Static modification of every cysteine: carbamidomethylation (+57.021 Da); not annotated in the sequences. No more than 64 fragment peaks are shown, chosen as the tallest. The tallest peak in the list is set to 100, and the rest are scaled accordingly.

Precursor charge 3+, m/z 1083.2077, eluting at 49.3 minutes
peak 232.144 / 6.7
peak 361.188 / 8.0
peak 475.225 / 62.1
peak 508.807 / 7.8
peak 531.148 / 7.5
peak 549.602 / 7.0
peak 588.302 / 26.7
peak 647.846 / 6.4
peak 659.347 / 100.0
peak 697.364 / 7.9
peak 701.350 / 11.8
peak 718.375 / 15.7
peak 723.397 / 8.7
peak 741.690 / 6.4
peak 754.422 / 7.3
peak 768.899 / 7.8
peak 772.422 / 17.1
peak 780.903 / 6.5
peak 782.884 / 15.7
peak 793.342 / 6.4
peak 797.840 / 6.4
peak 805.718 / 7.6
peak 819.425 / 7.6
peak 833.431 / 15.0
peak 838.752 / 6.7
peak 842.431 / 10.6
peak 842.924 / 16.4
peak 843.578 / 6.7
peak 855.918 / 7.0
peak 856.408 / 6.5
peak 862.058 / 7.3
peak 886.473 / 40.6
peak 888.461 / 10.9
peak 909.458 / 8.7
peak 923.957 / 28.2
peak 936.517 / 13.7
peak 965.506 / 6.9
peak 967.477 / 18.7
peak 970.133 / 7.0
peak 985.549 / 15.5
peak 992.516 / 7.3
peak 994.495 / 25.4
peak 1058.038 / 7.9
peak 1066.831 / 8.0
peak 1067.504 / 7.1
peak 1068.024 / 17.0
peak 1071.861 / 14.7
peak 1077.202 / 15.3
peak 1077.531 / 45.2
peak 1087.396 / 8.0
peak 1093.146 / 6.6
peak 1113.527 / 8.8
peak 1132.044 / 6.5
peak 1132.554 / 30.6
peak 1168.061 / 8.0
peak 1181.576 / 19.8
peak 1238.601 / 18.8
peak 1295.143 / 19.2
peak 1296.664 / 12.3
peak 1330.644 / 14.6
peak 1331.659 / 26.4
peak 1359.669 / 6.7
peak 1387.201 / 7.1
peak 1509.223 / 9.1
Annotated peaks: 232.144 -> y2 | 361.188 -> y3 | 475.225 -> y4 | 588.302 -> y5 | 659.347 -> y6 | 772.422 -> y7 | 886.473 -> y8 | 985.549 -> y9 | 701.350 -> y13(2+) | 782.884 -> y14(2+) | 856.408 -> y15(2+) | 1113.527 -> y20(2+) | 909.458 -> b8 | 718.375 -> b13(2+) | 768.899 -> b14(2+) | 842.431 -> b15(2+) | 923.957 -> b16(2+) | 967.477 -> b17(2+) | 1067.504 -> b19(2+) | 1132.044 -> b20(2+) | 1181.576 -> b21(2+) | 1238.601 -> b22(2+) | 1295.143 -> b23(2+) | 1330.644 -> b24(2+) | 1387.201 -> b25(2+) | 754.422 -> y7-18 | 1296.664 -> y12-18 | 833.431 -> b15-18(2+) | 994.495 -> b18-17(2+) | 1077.202 -> parent-18(3+) | 1077.531 -> parent-17(3+)
Peptide call: ISTEDHIILGQDLTFYSAEEVNIALNEGR
Reliability: very strong, 99%
Mods: none | Chemical formula: C142H223N37O50 | Theoretical neutral mass: 3246.6045 Da | Precursor error: -1.0 ppm | Intensity explained: 66% | Cleavages seen: 16 of 28 | Precursor neutral mass: 3246.601 Da

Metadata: organism=Flavobacterium sp. F52. Experimental condition: strain: DSM2064 (UW101); material: whole cells; medium: minimal A medium with xyloglucan. Enzymatic digestion was performed using trypsin. Note that the instrument was Orbitrap Fusion.